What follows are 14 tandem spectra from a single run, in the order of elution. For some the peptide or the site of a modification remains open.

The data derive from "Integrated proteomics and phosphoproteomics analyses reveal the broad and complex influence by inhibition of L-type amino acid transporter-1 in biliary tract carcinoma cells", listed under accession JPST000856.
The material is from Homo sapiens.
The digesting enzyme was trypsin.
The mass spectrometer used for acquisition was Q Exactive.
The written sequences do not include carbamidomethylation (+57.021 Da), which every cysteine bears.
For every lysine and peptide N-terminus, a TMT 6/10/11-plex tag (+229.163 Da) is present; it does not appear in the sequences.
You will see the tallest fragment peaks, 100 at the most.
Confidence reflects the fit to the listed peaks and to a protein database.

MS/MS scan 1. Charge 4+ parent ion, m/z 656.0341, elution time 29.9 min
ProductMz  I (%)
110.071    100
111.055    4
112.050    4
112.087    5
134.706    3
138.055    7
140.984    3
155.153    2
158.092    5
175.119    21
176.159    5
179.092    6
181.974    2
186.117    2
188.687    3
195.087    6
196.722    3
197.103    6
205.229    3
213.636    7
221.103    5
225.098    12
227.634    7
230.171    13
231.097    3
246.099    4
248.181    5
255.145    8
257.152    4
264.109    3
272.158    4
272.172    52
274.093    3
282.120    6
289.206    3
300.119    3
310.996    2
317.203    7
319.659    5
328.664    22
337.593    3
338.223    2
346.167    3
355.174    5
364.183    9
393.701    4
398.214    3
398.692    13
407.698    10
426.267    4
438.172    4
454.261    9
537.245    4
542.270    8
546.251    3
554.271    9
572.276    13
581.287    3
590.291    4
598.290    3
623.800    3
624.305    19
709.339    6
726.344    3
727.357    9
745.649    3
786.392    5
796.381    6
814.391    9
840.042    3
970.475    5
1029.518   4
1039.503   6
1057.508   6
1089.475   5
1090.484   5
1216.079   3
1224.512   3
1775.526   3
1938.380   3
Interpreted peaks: 110.07 [imm. H] | 272.17 [y2] | 328.66 [b4++] | 175.12 [y1] | 230.17 [tag ion] | 572.28 [y6-H3PO4] | 398.69 [b6-H2O++] | 225.10 [internal HS] | 407.70 [b6++] | 364.18 [b5++] | 454.26 [b2] | 814.39 [b6] | 727.36 [b5] | 255.15 [y2-NH3] | 317.20 [b1] | 227.63 [b2++] | 195.09 [internal HG] | 197.10 [internal HS-CO] | 282.12 [internal GSH] | 796.38 [b6-H2O] | 1039.50 [b9-H2O] | 1057.51 [b9] | 319.66 [b4-H2O++] | 355.17 [b5-H2O++] | 158.09 [y1-NH3] | 112.09 [imm. R-NH3] | 786.39 [a6] | 970.48 [b8] | 426.27 [a2] | 1029.52 [a9] | 289.21 [a1] | 264.11 [internal GSH-H2O] | 726.34 [b13-H2O++] | 231.10 [internal TE]
Match: SHSDASVGSHSSTESEHGSSS[Phospho]PR (leaning, 75%) / SHSDASVGSHSSTESEHGS[Phospho]SSPR (doubtful, 5%) / SHSDASVGSHSSTESEHGSS[Phospho]SPR (doubtful, 5%)
These differ only in where the modification sits.

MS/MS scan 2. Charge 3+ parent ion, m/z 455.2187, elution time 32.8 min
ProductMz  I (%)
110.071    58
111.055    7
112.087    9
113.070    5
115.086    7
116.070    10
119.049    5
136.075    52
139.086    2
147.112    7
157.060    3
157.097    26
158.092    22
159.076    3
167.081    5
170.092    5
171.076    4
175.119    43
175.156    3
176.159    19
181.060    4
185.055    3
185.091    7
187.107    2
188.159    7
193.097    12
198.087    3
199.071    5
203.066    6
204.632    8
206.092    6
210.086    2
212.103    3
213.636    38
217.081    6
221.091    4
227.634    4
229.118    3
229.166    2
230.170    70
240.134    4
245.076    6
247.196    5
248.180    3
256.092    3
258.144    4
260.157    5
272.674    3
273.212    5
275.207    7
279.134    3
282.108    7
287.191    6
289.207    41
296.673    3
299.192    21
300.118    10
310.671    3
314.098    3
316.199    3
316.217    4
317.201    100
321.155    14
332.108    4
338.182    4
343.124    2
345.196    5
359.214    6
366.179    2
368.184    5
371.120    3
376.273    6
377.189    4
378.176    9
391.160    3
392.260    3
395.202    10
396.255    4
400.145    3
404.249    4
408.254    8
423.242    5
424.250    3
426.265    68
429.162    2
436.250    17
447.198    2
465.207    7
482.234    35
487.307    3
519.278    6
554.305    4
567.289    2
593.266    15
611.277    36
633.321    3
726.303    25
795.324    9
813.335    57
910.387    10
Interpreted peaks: 317.20 [b1] | 230.17 [tag ion] | 426.27 [a2] | 110.07 [imm. H] | 813.34 [y7] | 136.08 [imm. Y] | 175.12 [y1] | 289.21 [a1] | 611.28 [y5] | 482.23 [y4] | 157.10 [internal PS-CO] | 726.30 [y6] | 158.09 [y1-NH3] | 436.25 [b2-H2O] | 593.27 [y5-H2O] | 321.16 [y2-NH3] | 193.10 [internal GY-CO] | 395.20 [y3] | 300.12 [internal PSD] | 910.39 [y8] | 378.18 [y3-NH3] | 112.09 [imm. R-NH3] | 795.32 [y7-H2O] | 465.21 [y4-NH3] | 282.11 [internal PSD-H2O] | 185.09 [internal PS] | 245.08 [internal DE] | 203.07 [internal SD] | 217.08 [internal ES] | 199.07 [internal ES-H2O] | 368.18 [b5-H2O++] | 167.08 [internal PS-H2O] | 377.19 [b5++] | 227.63 [b2++] | 221.09 [internal GY] | 332.11 [internal SDE] | 338.18 [y2] | 314.10 [internal SDE-H2O] | 185.06 [internal SD-H2O] | 310.67 [b4-H2O++] | 429.16 [internal PSDE]
Match: SHPSDESGYR (confident, 99%)
PTMs: only the fixed ones; Chemical formula: C54[13C]4H87N16[15N]O21; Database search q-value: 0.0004; Order not shown by the fragments: none

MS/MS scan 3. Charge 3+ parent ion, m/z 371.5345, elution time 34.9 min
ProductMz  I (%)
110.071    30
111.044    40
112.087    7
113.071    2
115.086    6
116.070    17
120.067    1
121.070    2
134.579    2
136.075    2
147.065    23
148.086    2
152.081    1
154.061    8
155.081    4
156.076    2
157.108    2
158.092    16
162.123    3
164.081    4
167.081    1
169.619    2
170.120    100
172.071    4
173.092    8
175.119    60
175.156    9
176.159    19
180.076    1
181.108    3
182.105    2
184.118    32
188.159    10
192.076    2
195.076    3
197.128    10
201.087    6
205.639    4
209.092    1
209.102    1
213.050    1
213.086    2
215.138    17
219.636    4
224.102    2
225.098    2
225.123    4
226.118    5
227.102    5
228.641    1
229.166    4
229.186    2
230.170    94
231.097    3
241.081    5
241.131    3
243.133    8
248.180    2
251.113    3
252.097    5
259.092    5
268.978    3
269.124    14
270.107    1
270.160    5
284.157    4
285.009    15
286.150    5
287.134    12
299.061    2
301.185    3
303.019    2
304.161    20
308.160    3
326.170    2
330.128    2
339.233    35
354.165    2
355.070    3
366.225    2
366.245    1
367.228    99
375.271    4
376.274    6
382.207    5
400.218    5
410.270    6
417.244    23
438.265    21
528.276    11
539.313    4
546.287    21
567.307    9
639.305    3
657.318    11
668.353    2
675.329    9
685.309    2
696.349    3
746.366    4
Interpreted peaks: 367.23 [b1] | 230.17 [tag ion] | 175.12 [y1] | 339.23 [a1] | 184.12 [b1++] | 110.07 [imm. H] | 417.24 [y3] | 438.27 [b2] | 546.29 [y4] | 304.16 [y2] | 215.14 [internal EL-CO] | 158.09 [y1-NH3] | 287.13 [y2-NH3] | 528.28 [y4-H2O] | 657.32 [y5-H2O] | 675.33 [y5] | 567.31 [b3] | 173.09 [internal AE-CO] | 243.13 [internal EL] | 112.09 [imm. R-NH3] | 410.27 [a2] | 201.09 [internal AE] | 241.08 [internal EE-H2O] | 286.15 [y2-H2O] | 259.09 [internal EE] | 400.22 [y3-NH3] | 225.12 [internal EL-H2O] | 746.37 [y6] | 219.64 [b2++] | 539.31 [a3] | 284.16 [b3++] | 696.35 [b4] | 231.10 [internal EE-CO] | 157.11 [y1-H2O] | 668.35 [a4] | 330.13 [internal AEE]
Match: HAEELER (confident, 99%)
PTMs: only the fixed ones; Chemical formula: C44[13C]4H78N13[15N]O16; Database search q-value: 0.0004; Order not shown by the fragments: none

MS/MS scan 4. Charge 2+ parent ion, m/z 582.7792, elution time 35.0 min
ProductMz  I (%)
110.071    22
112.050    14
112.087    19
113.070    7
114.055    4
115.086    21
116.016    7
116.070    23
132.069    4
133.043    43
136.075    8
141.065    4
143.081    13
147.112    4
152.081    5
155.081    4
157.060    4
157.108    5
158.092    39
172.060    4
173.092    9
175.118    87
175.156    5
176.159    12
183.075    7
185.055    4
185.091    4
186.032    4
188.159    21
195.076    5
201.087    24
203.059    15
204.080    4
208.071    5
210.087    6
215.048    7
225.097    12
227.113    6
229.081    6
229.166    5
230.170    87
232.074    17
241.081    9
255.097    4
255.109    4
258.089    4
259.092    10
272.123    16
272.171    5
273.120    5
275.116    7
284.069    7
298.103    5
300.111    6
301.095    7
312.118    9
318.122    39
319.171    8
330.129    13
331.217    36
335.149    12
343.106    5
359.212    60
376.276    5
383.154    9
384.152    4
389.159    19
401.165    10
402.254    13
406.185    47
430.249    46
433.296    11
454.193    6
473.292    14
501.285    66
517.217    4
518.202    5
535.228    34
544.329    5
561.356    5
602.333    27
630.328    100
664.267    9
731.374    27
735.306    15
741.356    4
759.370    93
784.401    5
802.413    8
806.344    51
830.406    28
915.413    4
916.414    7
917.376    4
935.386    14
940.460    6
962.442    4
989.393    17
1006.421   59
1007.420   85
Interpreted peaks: 630.33 [b4] | 759.37 [b5] | 230.17 [tag ion] | 175.12 [y1] | 501.29 [b3] | 359.21 [b1] | 806.34 [y7] | 406.19 [y3] | 430.25 [b2] | 133.04 [imm. C(cam)] | 318.12 [y2-NH3] | 158.09 [y1-NH3] | 331.22 [a1] | 535.23 [y4] | 830.41 [b6] | 731.37 [a5] | 602.33 [a4] | 201.09 [internal AE] | 115.09 [internal AA-CO] | 112.09 [imm. R-NH3] | 389.16 [y3-NH3] | 232.07 [internal AC] | 272.12 [internal AAE] | 735.31 [y6] | 473.29 [a3] | 402.25 [a2] | 330.13 [internal AEE] | 143.08 [internal AA] | 335.15 [y2] | 401.17 [internal AAEE] | 259.09 [internal EE] | 241.08 [internal EE-H2O] | 173.09 [internal AE-CO] | 664.27 [y5] | 312.12 [internal AEE-H2O] | 802.41 [a6] | 183.08 [internal AE-H2O] | 518.20 [y4-NH3] | 157.11 [y1-H2O] | 517.22 [y4-H2O] | 204.08 [internal AC-CO] | 741.36 [b5-H2O]
Match: EAAEEACR (confident, 99%)
PTMs: only the fixed ones; Chemical formula: C43[13C]4H78N13[15N]O18S; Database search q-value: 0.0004; Order not shown by the fragments: none

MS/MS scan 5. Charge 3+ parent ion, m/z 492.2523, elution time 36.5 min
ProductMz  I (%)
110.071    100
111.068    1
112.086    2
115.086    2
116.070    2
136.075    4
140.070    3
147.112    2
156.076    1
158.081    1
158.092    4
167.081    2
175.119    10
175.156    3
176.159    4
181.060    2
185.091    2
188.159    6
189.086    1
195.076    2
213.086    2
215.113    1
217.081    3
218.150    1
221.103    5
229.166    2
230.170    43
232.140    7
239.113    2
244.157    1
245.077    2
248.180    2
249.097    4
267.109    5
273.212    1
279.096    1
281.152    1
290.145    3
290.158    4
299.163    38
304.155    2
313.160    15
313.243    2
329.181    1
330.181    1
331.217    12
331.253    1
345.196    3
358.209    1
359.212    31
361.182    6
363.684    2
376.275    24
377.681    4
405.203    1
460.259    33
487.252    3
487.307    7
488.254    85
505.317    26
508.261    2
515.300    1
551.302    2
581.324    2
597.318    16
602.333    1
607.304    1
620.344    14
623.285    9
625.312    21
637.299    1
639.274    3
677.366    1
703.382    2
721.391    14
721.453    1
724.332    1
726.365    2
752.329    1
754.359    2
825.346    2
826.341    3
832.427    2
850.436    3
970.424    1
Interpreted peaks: 110.07 [imm. H] | 488.25 [b2] | 230.17 [tag ion] | 460.26 [a2] | 359.21 [b1] | 505.32 [y2] | 376.28 [y1] | 625.31 [b3] | 597.32 [a3] | 313.16 [b3++] | 620.34 [y3] | 721.39 [y4] | 331.22 [a1] | 487.31 [y2-H2O] | 267.11 [internal EH] | 377.68 [b4++] | 249.10 [internal EH-H2O] | 850.44 [y5] | 217.08 [internal TD] | 832.43 [y5-H2O] | 754.36 [b4] | 703.38 [y4-H2O] | 245.08 [internal DE] | 304.16 [b3-H2O++] | 726.37 [a4] | 239.11 [internal EH-CO] | 602.33 [y3-H2O] | 244.16 [y2-H2O++] | 970.42 [b6] | 189.09 [internal TD-CO] | 607.30 [b3-H2O]
Match: EEHETDEK (confident, 99%)
PTMs: only the fixed ones; Chemical formula: C56[13C]8H101N13[15N]2O24; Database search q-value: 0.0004; Order not shown by the fragments: none

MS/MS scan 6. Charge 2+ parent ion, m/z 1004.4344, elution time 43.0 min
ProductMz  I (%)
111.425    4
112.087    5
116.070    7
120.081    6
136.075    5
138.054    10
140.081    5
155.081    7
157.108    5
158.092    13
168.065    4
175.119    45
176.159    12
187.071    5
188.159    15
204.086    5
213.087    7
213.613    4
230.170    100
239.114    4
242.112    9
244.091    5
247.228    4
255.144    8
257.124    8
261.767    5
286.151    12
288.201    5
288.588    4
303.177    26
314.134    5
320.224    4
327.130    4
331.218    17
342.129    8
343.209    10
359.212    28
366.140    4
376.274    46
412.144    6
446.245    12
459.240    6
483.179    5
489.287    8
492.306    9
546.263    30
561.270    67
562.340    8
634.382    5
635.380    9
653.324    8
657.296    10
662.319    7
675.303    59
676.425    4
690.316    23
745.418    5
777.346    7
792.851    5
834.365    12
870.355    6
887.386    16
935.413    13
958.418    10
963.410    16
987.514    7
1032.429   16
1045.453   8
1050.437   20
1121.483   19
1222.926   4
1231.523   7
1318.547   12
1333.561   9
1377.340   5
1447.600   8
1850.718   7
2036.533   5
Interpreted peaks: 230.17 [tag ion] | 561.27 [b3] | 675.30 [y7] | 175.12 [y1] | 546.26 [y6] | 359.21 [b1] | 303.18 [y3] | 690.32 [b4] | 1050.44 [b8] | 1121.48 [b9] | 331.22 [a1] | 887.39 [y9] | 1032.43 [b8-H2O] | 963.41 [b7] | 158.09 [y1-NH3] | 935.41 [a7] | 446.25 [b2] | 834.37 [b6] | 286.15 [y3-NH3] | 1318.55 [y14] | 958.42 [y10] | 657.30 [y7-H2O] | 1333.56 [b11] | 1045.45 [y11] | 1447.60 [y15] | 342.13 [internal PDE] | 662.32 [a4] | 1231.52 [y13] | 213.09 [internal PD] | 777.35 [b5] | 870.36 [y9-NH3] | 187.07 [internal GE] | 112.09 [imm. R-NH3] | 244.09 [internal EGG] | 157.11 [y1-H2O]
Match: ESDESGESAPDEGGEGAR (confident, 99%)
PTMs: only the fixed ones; Chemical formula: C75[13C]4H123N22[15N]O38; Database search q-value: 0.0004; Order not shown by the fragments: P10-D11, G13-E15, G16-A17

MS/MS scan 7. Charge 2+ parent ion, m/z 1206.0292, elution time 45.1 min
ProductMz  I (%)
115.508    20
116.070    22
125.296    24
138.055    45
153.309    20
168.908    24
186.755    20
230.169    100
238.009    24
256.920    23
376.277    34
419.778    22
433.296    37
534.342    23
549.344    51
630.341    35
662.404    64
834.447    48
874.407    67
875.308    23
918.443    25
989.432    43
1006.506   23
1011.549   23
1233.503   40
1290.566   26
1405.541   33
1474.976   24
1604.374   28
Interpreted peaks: 230.17 [tag ion] | 874.41 [b5] | 662.40 [y5] | 834.45 [y7] | 989.43 [b6] | 1233.50 [b8] | 433.30 [y2] | 630.34 [b3] | 376.28 [y1] | 1405.54 [b10] | 534.34 [y3] | 1006.51 [y9]
Match: ERDEDDEDGDGDGDGATGK (confident, 99%)
PTMs: only the fixed ones; Chemical formula: C88[13C]8H149N25[15N]2O45; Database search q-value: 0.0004; Order not shown by the fragments: E1-D3, E4-D5, E7-D8, G9-D10, G11-D12, G13-D14, G15-A16

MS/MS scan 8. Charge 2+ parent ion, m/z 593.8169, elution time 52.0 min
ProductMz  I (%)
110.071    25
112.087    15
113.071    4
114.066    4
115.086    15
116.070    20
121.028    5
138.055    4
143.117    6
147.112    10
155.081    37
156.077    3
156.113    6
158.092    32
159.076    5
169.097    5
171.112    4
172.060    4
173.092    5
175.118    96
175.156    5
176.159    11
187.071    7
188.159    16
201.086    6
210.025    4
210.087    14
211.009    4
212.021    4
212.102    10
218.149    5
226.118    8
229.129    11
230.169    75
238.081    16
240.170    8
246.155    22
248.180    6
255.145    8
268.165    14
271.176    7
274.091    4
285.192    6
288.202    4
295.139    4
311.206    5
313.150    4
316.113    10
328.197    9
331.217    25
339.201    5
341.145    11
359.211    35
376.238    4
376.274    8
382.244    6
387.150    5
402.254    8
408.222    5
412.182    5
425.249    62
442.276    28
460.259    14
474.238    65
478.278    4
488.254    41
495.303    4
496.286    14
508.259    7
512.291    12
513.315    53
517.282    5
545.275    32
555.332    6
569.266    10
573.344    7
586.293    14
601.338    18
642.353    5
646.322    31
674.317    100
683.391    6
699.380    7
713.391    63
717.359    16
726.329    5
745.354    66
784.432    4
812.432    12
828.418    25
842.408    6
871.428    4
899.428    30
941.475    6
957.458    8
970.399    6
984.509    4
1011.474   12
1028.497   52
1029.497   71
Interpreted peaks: 674.32 [b4] | 175.12 [y1] | 230.17 [tag ion] | 745.35 [b5] | 474.24 [b2] | 713.39 [y7] | 425.25 [y4-NH3] | 513.32 [y5] | 155.08 [internal PG] | 359.21 [b1] | 545.28 [b3] | 158.09 [y1-NH3] | 646.32 [a4] | 899.43 [b7] | 442.28 [y4] | 331.22 [a1] | 828.42 [y8] | 717.36 [a5] | 112.09 [imm. R-NH3] | 268.17 [internal PGI] | 496.29 [y5-NH3] | 316.11 [internal DAE] | 328.20 [y3-NH3] | 226.12 [internal APG] | 187.07 [internal DA] | 271.18 [y2-NH3] | 143.12 [internal GI-CO] | 201.09 [internal AE] | 842.41 [b6] | 169.10 [internal AP] | 339.20 [internal APGI] | 517.28 [a3] | 387.15 [internal DAEA] | 173.09 [internal AE-CO] | 642.35 [y6] | 159.08 [internal DA-CO] | 871.43 [a7] | 171.11 [internal GI] | 288.20 [y2]
Match: EDAEAPGIR (confident, 99%)
PTMs: only the fixed ones; Chemical formula: C47[13C]4H84N13[15N]O18; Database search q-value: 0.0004; Order not shown by the fragments: none

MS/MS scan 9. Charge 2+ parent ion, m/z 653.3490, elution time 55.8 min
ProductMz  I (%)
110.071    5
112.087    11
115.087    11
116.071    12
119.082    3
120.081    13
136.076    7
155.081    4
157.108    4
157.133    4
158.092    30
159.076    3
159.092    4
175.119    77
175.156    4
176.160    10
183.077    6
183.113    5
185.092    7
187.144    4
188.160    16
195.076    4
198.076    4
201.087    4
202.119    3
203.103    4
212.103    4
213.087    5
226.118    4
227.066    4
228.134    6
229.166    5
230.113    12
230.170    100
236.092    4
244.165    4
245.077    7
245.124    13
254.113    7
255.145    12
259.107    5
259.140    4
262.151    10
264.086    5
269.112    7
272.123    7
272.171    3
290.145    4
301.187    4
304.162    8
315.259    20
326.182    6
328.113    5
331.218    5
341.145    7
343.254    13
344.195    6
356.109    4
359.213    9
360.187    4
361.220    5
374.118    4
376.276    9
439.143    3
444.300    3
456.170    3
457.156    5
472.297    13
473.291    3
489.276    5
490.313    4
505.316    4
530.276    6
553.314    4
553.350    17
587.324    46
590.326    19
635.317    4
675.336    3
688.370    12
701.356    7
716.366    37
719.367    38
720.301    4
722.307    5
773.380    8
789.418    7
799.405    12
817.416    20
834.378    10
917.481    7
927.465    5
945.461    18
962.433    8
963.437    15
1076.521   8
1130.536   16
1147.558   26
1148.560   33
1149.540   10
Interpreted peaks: 230.17 [tag ion] | 175.12 [y1] | 587.32 [b3] | 719.37 [y6] | 716.37 [b4] | 158.09 [y1-NH3] | 817.42 [b5] | 315.26 [a1] | 590.33 [y5] | 963.44 [y8] | 472.30 [b2] | 343.25 [b1] | 245.12 [y2-NH3] | 688.37 [a4] | 799.41 [b5-H2O] | 112.09 [imm. R-NH3] | 262.15 [y2] | 789.42 [a5] | 701.36 [y6-H2O] | 344.20 [y3-NH3] | 361.22 [y3] | 927.47 [b6-H2O] | 489.28 [y4] | 157.11 [y1-H2O] | 356.11 [internal EDE-H2O] | 360.19 [y6++] | 374.12 [internal EDE] | 444.30 [a2]
Match: IEDETQVSR (confident, 99%)
PTMs: only the fixed ones; Chemical formula: C51[13C]4H93N14[15N]O21; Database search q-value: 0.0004; Order not shown by the fragments: none

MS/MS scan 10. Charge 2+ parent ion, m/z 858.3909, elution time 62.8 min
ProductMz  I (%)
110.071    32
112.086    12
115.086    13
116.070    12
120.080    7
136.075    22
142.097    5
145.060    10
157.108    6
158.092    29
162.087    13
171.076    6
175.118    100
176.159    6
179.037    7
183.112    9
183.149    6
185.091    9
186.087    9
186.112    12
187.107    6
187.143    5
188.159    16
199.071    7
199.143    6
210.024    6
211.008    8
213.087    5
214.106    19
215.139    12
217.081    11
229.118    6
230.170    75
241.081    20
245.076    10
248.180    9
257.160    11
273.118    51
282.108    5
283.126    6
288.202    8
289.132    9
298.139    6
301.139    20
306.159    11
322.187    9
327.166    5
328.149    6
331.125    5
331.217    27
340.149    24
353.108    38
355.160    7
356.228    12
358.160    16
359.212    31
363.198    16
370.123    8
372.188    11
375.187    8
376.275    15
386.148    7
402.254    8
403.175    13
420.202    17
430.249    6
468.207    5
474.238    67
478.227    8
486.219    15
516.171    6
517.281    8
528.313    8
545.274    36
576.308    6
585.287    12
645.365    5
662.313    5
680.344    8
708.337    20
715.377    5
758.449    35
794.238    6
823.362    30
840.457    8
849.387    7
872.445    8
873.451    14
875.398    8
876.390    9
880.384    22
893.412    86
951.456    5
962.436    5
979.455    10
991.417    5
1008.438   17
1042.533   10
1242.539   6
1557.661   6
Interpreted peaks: 175.12 [y1] | 893.41 [y8] | 230.17 [tag ion] | 474.24 [b2] | 545.27 [b3] | 359.21 [b1] | 823.36 [b5] | 158.09 [y1-NH3] | 331.22 [a1] | 880.38 [b6] | 136.08 [imm. Y] | 708.34 [b4] | 420.20 [y3] | 1008.44 [y9] | 403.18 [y3-NH3] | 112.09 [imm. R-NH3] | 306.16 [y2] | 217.08 [internal SE] | 979.46 [b7] | 876.39 [y8-NH3] | 289.13 [y2-NH3] | 680.34 [a4] | 517.28 [a3] | 875.40 [y8-H2O] | 849.39 [precursor-H2O++] | 199.07 [internal SE-H2O] | 1242.54 [y11] | 157.11 [y1-H2O] | 951.46 [a7] | 331.13 [internal SEN] | 991.42 [y9-NH3]
Match: EDAYDGVTSENMR (confident, 99%)
PTMs: only the fixed ones; Chemical formula: C67[13C]4H111N18[15N]O28S; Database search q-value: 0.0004; Order not shown by the fragments: T8-E10

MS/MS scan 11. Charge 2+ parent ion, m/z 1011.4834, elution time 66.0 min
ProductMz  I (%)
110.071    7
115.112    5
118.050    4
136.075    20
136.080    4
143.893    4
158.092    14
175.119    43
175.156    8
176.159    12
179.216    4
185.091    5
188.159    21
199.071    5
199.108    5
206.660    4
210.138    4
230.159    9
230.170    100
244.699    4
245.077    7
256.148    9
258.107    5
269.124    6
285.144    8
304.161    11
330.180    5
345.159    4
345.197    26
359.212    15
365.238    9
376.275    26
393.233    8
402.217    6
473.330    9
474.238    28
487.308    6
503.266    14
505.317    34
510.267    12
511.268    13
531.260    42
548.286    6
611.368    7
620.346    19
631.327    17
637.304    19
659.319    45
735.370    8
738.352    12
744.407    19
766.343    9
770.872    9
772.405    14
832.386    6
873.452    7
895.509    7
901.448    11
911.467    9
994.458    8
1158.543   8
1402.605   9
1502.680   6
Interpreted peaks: 230.17 [tag ion] | 659.32 [b4] | 531.26 [b3] | 505.32 [y2] | 345.20 [b1] | 376.28 [y1] | 620.35 [y3] | 744.41 [a5] | 631.33 [a4] | 772.41 [b5] | 503.27 [a3] | 901.45 [b6] | 1402.61 [b10] | 1158.54 [b8] | 735.37 [y4] | 873.45 [a6] | 487.31 [y2-H2O] | 402.22 [b2]
Match: DGEQIEQEEDDEK (confident, 99%)
PTMs: only the fixed ones; Chemical formula: C77[13C]8H134N18[15N]2O36; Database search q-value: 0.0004; Order not shown by the fragments: Q7-E8

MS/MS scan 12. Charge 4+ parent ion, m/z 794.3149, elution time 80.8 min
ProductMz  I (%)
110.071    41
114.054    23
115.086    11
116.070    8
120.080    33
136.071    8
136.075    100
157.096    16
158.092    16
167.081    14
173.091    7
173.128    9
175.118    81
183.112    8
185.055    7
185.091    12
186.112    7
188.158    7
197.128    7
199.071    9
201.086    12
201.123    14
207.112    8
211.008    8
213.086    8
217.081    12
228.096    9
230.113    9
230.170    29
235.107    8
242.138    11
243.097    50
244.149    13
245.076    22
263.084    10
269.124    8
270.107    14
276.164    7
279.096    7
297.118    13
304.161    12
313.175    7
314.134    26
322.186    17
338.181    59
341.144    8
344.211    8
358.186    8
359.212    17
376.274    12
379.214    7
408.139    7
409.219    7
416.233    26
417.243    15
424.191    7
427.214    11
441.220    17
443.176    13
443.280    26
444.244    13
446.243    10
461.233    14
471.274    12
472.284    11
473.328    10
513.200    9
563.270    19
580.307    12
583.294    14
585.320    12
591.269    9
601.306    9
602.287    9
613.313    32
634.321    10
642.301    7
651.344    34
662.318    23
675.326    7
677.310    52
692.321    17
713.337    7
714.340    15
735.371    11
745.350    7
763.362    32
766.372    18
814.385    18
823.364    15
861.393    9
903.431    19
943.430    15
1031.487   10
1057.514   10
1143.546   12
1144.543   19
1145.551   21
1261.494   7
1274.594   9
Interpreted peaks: 136.08 [imm. Y] | 175.12 [y1] | 677.31 [b4] | 110.07 [imm. H] | 651.34 [y5] | 613.31 [b4-CH4SO] | 230.17 [tag ion] | 416.23 [b2] | 563.27 [b3] | 903.43 [y7] | 766.37 [y6] | 359.21 [b1] | 158.09 [y1-NH3] | 417.24 [y3] | 304.16 [y2] | 580.31 [y4] | 1031.49 [y8] | 634.32 [y5-NH3] | 861.39 [b6] | 408.14 [internal YDE]
Match: EGM[Oxidation]NPSYDEYADS[Phospho]DEDQHDAYLER (tentative, 50%) / EGM[Oxidation]NPSY[Phospho]DEYADSDEDQHDAYLER (doubtful, 20%) / EGM[Oxidation]NPSYDEY[Phospho]ADSDEDQHDAYLER (doubtful, 20%) / EGM[Oxidation]NPS[Phospho]YDEYADSDEDQHDAYLER (doubtful, 5%)
These differ only in where the modification sits.

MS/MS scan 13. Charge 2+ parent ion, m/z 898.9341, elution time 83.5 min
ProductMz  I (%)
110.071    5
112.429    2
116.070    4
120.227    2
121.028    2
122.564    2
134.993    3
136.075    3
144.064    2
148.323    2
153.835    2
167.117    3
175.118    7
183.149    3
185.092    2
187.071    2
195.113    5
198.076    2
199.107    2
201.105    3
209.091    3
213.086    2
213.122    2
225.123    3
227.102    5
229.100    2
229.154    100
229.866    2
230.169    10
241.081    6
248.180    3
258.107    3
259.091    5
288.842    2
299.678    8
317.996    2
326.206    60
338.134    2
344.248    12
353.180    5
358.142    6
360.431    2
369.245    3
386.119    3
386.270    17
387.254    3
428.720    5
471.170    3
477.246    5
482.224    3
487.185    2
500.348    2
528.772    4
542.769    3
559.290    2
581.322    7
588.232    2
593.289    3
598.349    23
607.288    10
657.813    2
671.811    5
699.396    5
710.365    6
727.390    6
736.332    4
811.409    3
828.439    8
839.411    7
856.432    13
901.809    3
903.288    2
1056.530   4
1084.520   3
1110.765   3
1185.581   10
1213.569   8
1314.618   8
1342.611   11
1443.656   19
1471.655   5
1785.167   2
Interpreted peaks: 229.15 [y2] | 326.21 [y3] | 598.35 [b3] | 1443.66 [a10] | 386.27 [b1] | 856.43 [b5] | 1342.61 [b9] | 230.17 [tag ion] | 607.29 [b8++] | 1185.58 [a8] | 828.44 [a5] | 1213.57 [b8] | 1314.62 [a9] | 581.32 [b3-NH3] | 839.41 [b5-NH3] | 710.37 [b4-NH3] | 358.14 [internal EPM] | 241.08 [internal EE-H2O] | 727.39 [b4] | 227.10 [internal EP] | 671.81 [b9++] | 477.25 [b6++] | 699.40 [a4] | 195.11 [internal PP] | 259.09 [internal EE] | 1471.66 [b10] | 1056.53 [a7] | 736.33 [b10++] | 201.11 [internal PM-CO] | 471.17 [internal PDEE] | 542.77 [b7++] | 209.09 [internal EP-H2O] | 167.12 [internal PP-CO] | 1084.52 [b7] | 213.09 [internal PD] | 229.10 [internal PM] | 185.09 [internal PD-CO] | 487.19 [internal EEPM] | 199.11 [internal EP-CO]
Match: RPDEEPMEEEPPL (confident, 99%)
PTMs: only the fixed ones; Chemical formula: C74[13C]4H122N17[15N]O28S; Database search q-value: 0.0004; Order not shown by the fragments: P2-D3, P12-L13

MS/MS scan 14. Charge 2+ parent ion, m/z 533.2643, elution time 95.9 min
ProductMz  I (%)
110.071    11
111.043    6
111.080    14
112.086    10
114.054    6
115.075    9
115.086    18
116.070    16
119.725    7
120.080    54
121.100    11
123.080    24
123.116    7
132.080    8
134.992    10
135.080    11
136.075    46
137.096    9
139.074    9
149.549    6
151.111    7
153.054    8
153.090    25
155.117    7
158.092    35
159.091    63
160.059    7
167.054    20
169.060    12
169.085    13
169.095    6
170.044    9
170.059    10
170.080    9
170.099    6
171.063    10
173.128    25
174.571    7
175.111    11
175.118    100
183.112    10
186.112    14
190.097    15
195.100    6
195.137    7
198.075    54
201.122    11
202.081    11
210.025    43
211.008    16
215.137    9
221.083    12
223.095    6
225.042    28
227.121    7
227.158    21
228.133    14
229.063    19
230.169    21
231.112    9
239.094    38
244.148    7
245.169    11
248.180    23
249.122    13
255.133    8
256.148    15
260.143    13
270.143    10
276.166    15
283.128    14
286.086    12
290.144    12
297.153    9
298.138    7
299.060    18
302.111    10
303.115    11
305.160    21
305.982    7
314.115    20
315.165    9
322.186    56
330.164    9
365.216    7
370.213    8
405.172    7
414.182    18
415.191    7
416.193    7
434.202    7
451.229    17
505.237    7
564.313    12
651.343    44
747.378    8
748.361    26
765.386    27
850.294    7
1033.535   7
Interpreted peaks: nothing assigned
Match: none found